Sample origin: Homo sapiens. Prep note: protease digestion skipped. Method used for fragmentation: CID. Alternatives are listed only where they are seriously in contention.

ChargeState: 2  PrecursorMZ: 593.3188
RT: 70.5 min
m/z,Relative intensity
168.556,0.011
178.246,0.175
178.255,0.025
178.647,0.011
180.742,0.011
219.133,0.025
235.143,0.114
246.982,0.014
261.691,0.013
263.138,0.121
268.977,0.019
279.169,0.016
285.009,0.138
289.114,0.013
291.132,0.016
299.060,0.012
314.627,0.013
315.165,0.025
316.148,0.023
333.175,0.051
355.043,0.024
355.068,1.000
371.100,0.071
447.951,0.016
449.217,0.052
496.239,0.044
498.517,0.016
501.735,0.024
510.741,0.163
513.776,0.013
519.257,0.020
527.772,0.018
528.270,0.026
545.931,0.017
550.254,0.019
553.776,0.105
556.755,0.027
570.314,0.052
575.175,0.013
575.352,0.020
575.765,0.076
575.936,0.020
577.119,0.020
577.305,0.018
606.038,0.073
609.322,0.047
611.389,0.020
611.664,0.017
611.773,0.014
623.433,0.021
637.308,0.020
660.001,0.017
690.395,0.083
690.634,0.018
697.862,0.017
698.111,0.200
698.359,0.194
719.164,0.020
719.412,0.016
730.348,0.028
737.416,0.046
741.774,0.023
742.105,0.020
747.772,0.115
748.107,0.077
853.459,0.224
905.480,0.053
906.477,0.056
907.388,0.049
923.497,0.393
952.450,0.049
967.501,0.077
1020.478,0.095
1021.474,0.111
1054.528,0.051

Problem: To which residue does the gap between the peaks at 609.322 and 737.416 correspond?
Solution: The step is 128.094; lysine (K) has residue mass 128.095 and matches it.

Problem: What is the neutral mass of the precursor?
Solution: 1184.623 Da, calculated as (m/z − 1.00728) × 2.

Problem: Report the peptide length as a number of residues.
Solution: Residue count: 9.

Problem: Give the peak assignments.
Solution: [(219.133, "y2 +SI"), (333.175, "y3 +N"), (496.239, "y4 +Y"), (609.322, "y5 +I"), (737.416, "y6 +K"), (923.497, "y7 +W"), (263.138, "b2 +VY"), (449.217, "b3 +W"), (690.395, "b5 +KI"), (853.459, "b6 +Y"), (967.501, "b7 +N"), (1054.528, "b8 +S"), (527.772, "b8^2"), (315.165, "y3-H2O"), (316.148, "y3-NH3"), (719.412, "y6-H2O"), (905.480, "y7-H2O"), (906.477, "y7-NH3"), (519.257, "b8-NH3^2"), (235.143, "a2")]

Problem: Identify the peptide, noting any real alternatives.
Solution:
1) VYWKIYNSI - very strong